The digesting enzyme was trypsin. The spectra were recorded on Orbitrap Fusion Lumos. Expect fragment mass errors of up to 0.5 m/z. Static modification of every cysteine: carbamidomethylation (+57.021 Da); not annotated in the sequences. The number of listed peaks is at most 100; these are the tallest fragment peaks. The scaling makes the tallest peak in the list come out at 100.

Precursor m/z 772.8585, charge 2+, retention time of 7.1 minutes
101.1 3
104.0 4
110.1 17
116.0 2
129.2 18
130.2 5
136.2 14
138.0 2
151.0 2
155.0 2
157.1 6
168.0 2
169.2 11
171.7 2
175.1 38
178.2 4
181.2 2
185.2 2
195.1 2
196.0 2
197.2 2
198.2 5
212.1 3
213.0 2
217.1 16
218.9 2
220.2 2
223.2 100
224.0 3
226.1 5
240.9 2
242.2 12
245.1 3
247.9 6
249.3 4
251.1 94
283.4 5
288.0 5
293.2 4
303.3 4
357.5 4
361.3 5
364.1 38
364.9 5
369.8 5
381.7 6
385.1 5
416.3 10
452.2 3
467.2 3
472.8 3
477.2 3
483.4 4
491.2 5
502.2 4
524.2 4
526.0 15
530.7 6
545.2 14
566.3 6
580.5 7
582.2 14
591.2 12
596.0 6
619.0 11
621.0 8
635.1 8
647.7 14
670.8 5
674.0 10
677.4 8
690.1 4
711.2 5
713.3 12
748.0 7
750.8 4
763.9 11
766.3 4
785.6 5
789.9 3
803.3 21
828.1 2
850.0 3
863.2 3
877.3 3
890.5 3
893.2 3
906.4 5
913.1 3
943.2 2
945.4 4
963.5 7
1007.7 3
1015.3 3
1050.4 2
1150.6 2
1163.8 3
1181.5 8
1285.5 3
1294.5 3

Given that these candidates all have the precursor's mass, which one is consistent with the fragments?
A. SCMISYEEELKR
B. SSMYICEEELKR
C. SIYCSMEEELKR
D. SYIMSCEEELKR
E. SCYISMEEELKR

D, sequence SYIMSCEEELKR. b and y ion matches: 8 for A, 8 for B, 10 for C, 16 for D and 8 for E.

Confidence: 99%
Assigned peaks:
104.0  immonium M
136.2  immonium Y
157.1  y1-H2O
175.1  y1
223.2  a2
251.1  b2
364.1  b3
416.3  y3
467.2  a4
477.2  b4-H2O
526.0  y8 2+
545.2  y4
582.2  b5
591.2  y9 2+
647.7  y10 2+
763.9  p-H2O 2+
803.3  y6
945.4  y7-H2O
1050.4  y8
1181.5  y9
1294.5  y10